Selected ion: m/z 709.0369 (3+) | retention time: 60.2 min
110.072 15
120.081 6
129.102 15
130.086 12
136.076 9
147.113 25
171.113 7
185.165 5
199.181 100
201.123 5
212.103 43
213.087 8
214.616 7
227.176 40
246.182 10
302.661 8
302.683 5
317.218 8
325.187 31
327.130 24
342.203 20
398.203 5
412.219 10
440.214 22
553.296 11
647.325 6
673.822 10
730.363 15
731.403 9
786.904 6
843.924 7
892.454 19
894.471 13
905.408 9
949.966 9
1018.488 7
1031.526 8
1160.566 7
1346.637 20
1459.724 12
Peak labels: -
Peptide: none found
Measured neutral mass: 2124.089 Da

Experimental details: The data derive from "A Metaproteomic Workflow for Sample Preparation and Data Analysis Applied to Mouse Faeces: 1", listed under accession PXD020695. Conditions of this sample: organism: mouse gut metagenome; material: faeces. Digestion protease: trypsin. The measurements used Q Exactive HF as the mass spectrometer and HCD for fragmentation.